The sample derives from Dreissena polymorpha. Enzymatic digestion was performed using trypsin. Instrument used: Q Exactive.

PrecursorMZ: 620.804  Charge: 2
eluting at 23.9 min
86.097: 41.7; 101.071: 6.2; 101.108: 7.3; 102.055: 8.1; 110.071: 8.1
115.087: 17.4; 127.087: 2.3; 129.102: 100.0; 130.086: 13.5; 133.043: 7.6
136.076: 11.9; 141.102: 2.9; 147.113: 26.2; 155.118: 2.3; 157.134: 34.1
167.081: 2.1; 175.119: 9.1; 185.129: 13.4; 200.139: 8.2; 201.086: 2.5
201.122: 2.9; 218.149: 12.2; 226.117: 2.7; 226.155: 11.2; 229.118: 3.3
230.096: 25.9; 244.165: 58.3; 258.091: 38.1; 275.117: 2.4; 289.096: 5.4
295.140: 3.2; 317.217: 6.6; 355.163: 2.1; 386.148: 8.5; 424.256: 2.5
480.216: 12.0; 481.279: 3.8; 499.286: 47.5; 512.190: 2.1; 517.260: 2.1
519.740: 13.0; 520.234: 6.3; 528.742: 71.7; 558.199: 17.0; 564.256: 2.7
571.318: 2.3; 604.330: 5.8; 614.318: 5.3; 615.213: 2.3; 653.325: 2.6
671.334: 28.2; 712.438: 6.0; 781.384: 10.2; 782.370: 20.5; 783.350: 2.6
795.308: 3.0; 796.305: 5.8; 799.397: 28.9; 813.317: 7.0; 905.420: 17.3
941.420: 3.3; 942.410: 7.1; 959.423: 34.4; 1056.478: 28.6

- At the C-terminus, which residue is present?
  The residue is lysine (K).

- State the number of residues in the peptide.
  Number of residues: 12.

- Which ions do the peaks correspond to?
  86.10  immonium L/I
101.07  immonium Q
101.11  immonium K
129.10  y1-H2O
130.09  y1-NH3
133.04  immonium C(cam)
147.11  y1
157.13  a2
185.13  b2
226.16  y2-H2O
230.10  int. PC[Carbamidomethyl]-CO
244.17  y2
258.09  int. PC[Carbamidomethyl]
289.10  int. C[Carbamidomethyl]Q
386.15  int. PC[Carbamidomethyl]Q
424.26  y4-H2O
480.22  y9++
481.28  y5-H2O
499.29  y5
519.74  y10-H2O++
520.23  y10-NH3++
528.74  y10++
558.20  int. PC[Carbamidomethyl]QGD
564.26  y11++
614.32  y6
653.33  y7-H2O
671.33  y7
781.38  y8-H2O
782.37  y8-NH3
799.40  y8
941.42  y9-H2O
959.42  y9
1056.48  y10

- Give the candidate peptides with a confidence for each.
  {"LAPC[Carbamidomethyl]QGDGPTPK": "99%"}

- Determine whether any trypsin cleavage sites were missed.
  Zero missed sites.

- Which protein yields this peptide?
  Cathepsin B-like cysteine proteinase (DPMN_021154, A0A9D4SAV5), residues 199 to 210.

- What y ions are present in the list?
  y1, y2, y5, y6, y7, y8, y9, y10 and y11.

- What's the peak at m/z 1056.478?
  m/z 1056.478 is labelled y10, which refers to the last 10 residues (PCQGDGPTPK), charge 1+.